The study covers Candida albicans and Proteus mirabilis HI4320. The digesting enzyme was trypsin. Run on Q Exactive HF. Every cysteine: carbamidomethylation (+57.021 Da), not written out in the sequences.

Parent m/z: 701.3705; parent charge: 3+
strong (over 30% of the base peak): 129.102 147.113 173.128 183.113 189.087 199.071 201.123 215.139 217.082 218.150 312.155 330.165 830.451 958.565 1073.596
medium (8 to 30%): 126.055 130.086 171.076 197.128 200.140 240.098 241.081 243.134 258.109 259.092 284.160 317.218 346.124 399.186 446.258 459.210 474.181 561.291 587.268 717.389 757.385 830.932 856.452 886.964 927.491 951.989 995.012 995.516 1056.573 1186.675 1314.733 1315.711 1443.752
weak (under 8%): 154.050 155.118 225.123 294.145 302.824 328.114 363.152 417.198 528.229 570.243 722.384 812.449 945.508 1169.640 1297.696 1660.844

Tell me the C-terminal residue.
Lysine [K].

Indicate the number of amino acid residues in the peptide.
It has 18 residues.

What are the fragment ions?
129.102 y(1)-18, 130.086 y(1)-17, 147.113 y(1), 173.128 a(2), 183.113 b(2)-18, 189.087 int. SE-28, 199.071 int. SE-18, 200.140 y(2)-18, 201.123 b(2), 215.139 int. EL-28, 217.082 int. SE, 218.150 y(2), 225.123 int. EL-18, 240.098 int. EQ-18, 241.081 int. EE-18, 243.134 int. EL, 258.109 int. EQ, 259.092 int. EE, 312.155 b(3)-18, 317.218 y(3), 328.114 int. SEE-18, 330.165 b(3), 346.124 int. SEE, 417.198 int. SELS, 446.258 y(4), 459.210 int. ELSE, 474.181 int. SEEQ, 561.291 y(5), 717.389 y(6), 722.384 y(12)^2+, 886.964 y(15)^2+, 958.565 y(8), 995.012 y(17)^2+, 995.516 y(17)^2+ M+1, 1056.573 y(9)-17, 1073.596 y(9), 1169.640 y(10)-17, 1186.675 y(10), 1297.696 y(11)-17, 1314.733 y(11)

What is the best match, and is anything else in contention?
{"ISELSEEQIDKLRDEVAK": 0.99}

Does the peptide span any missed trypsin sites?
The missed-cleavage count is 2, with no cut after K11 and R13.

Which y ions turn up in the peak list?
y1, y2, y3, y4, y5, y6, y8, y9, y10, y11, y12, y15 and y17.